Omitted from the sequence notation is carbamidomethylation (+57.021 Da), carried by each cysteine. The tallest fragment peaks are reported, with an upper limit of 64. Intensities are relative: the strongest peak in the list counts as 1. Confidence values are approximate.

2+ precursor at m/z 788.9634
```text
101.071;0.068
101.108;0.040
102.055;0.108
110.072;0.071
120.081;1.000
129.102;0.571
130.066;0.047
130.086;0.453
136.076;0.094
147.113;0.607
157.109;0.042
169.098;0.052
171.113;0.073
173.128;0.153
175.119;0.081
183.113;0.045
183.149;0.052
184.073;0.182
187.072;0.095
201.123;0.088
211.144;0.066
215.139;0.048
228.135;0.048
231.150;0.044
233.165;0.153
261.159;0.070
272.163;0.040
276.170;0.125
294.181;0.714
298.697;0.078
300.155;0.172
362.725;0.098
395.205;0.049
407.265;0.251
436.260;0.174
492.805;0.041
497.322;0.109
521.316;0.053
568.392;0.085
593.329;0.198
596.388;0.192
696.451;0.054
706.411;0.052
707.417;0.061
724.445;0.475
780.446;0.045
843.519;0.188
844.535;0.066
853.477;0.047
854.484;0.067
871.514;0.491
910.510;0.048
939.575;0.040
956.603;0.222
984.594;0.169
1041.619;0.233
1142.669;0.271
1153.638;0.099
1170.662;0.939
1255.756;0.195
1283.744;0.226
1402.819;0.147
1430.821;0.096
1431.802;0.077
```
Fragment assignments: 147.113 y1 +K, 294.181 y2 +F, 407.265 y3 +L, 593.329 y5 +GE, 706.411 y6 +I, 853.477 y7 +F, 497.322 b5, 596.388 b6 +V, 724.445 b7 +Q, 362.725 b7++, 871.514 b8 +F, 436.260 b8++, 984.594 b9 +I, 492.805 b9++, 1041.619 b10 +G, 521.316 b10++, 1170.662 b11 +E, 1283.744 b12 +L, 1430.821 b13 +F, 129.102 y1-H2O, 130.086 y1-NH3, 276.170 y2-H2O, 1402.819 y13-H2O, 707.417 b7-NH3, 854.484 b8-NH3, 1153.638 b11-NH3, 568.392 a6, 696.451 a7, 843.519 a8, 956.603 a9, 1142.669 a11, 1255.756 a12, 780.446 precursor-NH3++, 171.113 int GL, 187.072 int GE, 228.135 int VQ, 233.165 int FI-CO, 261.159 int FI, 300.155 int IGE, 101.071 immonium Q, 101.108 immonium K, 102.055 immonium E, 120.081 immonium F
What it could be:
#1 RGLGLVQFIGELFK, probability 0.99
PTMs: none | Elemental formula: C75H121N19O18 | Theoretical neutral mass: 1575.9137 Da | Error: -0.9 ppm | Source protein: MIF4G domain-containing protein (NCU07868, U9WGE0) | Taxon: Neurospora crassa

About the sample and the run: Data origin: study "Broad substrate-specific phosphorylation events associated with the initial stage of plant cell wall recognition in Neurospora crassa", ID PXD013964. Organism: Neurospora crassa. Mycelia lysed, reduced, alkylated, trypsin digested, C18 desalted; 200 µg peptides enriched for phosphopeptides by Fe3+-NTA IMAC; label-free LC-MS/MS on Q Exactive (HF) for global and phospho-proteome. Experimental condition: strain: FGSC 2489; genotype: wild type; medium: Vogel's salts, pre-grown on 2% sucrose; treatment: glucomannodextrins; dose: 2 mM; time: 2 minute. The proteins underwent trypsin digestion.